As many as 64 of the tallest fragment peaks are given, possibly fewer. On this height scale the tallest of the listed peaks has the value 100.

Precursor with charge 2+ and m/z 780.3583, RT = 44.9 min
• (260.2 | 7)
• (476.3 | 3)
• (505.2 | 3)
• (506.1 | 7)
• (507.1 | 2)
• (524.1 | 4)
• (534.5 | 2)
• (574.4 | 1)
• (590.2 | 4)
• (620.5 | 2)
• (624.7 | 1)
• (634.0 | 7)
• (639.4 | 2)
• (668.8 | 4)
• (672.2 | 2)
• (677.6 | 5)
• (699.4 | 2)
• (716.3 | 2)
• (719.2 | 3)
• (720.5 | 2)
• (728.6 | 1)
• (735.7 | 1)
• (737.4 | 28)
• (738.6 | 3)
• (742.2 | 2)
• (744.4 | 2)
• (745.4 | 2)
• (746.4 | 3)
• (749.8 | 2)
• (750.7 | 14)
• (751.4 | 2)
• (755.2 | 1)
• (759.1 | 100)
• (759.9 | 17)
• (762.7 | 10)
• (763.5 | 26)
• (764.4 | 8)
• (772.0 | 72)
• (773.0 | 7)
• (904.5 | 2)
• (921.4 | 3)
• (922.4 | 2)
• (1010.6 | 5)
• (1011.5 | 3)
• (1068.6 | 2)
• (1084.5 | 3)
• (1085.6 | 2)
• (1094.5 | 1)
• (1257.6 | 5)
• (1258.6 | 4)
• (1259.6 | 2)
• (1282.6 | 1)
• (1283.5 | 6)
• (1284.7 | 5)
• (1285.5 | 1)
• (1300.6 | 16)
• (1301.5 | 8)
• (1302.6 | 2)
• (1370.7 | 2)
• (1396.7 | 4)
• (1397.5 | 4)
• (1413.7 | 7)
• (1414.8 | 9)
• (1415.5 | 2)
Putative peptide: [+43.0058]-YNNDTNRYSEIK
Confidence: 0.90
Modifications: carbamylation on the N-terminus
Bonds covered: 6 of 11
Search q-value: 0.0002
Source protein: Uncharacterized protein YydD (yydD, Q45598)
Residues: 243-254
Species: Bacillus subtilis
Measured neutral mass: 1558.702 Da
Assigned peaks: [(260.2, "y2"), (476.3, "y4"), (639.4, "y5"), (677.6, "y11 2+"), (737.4, "a6"), (904.5, "b7-NH3"), (921.4, "b7"), (922.4, "b7 M+1"), (1010.6, "y8"), (1011.5, "y8 M+1"), (1084.5, "b8"), (1283.5, "b10-NH3"), (1284.7, "b10-NH3 M+1"), (1300.6, "b10"), (1301.5, "b10 M+1"), (1396.7, "b11-NH3"), (1397.5, "b11-NH3 M+1"), (1413.7, "b11")]

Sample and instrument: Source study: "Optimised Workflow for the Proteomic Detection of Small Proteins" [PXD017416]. Sampled organism(s): Bacillus subtilis subsp. subtilis str. 168. The digest was prepared with trypsin. Fragmented using CID. Low-resolution MS/MS; allow 0.5 m/z on fragment masses.